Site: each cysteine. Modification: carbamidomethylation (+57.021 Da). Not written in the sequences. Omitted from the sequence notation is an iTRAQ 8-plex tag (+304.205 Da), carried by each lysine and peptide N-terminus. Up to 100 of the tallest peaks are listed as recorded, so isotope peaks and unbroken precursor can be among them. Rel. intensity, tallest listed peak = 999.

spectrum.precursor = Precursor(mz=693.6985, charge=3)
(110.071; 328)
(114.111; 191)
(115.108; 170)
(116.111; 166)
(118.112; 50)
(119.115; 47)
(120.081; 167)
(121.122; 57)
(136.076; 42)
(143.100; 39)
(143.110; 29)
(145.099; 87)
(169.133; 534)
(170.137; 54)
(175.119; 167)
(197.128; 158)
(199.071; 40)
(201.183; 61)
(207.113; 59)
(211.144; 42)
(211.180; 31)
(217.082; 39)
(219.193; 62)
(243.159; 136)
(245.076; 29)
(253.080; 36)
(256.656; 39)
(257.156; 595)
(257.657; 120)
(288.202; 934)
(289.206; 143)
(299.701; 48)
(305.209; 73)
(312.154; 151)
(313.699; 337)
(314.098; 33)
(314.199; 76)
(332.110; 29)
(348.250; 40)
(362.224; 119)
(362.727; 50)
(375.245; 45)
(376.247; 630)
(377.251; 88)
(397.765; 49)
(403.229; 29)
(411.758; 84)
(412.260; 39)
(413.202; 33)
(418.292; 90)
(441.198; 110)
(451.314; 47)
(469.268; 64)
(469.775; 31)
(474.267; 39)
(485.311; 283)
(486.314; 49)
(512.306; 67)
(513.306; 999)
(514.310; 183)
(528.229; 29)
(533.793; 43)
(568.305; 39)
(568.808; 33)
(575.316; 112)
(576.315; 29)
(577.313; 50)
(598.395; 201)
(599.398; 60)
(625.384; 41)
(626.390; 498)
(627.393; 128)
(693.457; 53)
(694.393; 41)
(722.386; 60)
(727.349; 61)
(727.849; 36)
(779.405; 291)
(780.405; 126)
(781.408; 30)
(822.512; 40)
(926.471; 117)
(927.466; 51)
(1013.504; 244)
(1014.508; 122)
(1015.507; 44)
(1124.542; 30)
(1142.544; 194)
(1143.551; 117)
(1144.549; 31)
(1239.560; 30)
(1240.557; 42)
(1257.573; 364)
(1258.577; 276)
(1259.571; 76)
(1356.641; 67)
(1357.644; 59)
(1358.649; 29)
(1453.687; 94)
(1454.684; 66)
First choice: AHLPVN[Deamidated]ESFGFTADLR (confidence 0.99)
Modified residues: deamidation on N6 | Chemical formula: C87[13C]7H143N24[15N]O28 | Theoretical neutral mass: 2078.0740 Da | Share of listed intensity explained: 88% | Source protein: Elongation factor 2 (C7M84_017234, A0A423SKS4) | Neutral mass: 2078.074 Da | Order taken from the database: none
Assignments:
imm. H: 110.07
reporter ion: 114.11
reporter ion: 115.11
reporter ion: 116.11
reporter ion: 118.11
reporter ion: 119.12
reporter ion: 121.12
int PV-CO: 169.13
int PV-CO isotope: 170.14
y1: 175.12
int PV: 197.13
int ES-H2O: 199.07
int LP: 211.14
int ES: 217.08
int N[Deamidated]E: 245.08
b2++: 257.16
b2++ isotope: 257.66
y2: 288.20
y2 isotope: 289.21
int PVN[Deamidated]: 312.15
b3++: 313.70
int N[Deamidated]ES-H2O: 314.10
b3++ isotope: 314.20
int N[Deamidated]ES: 332.11
a1: 348.25
b4++: 362.22
b4++ isotope: 362.73
b1: 376.25
b1 isotope: 377.25
y3: 403.23
b5++: 411.76
b5++ isotope: 412.26
int PVN[Deamidated]E: 441.20
b6++: 469.27
y4: 474.27
a2: 485.31
a2 isotope: 486.31
b2: 513.31
b2 isotope: 514.31
int PVN[Deamidated]ES: 528.23
b7++: 533.79
b8-H2O++: 568.31
b8-H2O++ isotope: 568.81
y5: 575.32
y5 isotope: 576.32
b8++: 577.31
a3: 598.40
a3 isotope: 599.40
b3: 626.39
b3 isotope: 627.39
y6: 722.39
y13++: 727.35
y13++ isotope: 727.85
y7: 779.41
y7 isotope: 780.41
y7 2nd isotope: 781.41
b5: 822.51
y8: 926.47
y9: 1013.50
y9 isotope: 1014.51
y9 2nd isotope: 1015.51
y10-H2O: 1124.54
y10: 1142.54
y10 isotope: 1143.55
y10 2nd isotope: 1144.55
y11-H2O: 1239.56
y11-NH3: 1240.56
y11: 1257.57
y11 isotope: 1258.58
y11 2nd isotope: 1259.57
y12: 1356.64
y12 isotope: 1357.64
y12 2nd isotope: 1358.65
y13: 1453.69
y13 isotope: 1454.68

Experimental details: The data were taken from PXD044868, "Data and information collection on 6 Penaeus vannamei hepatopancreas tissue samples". The sample was prepared from Penaeus vannamei. Sample conditions: material: hepatopancreas; treatment: white spot syndrome virus infection; time: 12 h post infection. Protease: trypsin. The measurements were made on Q Exactive HF.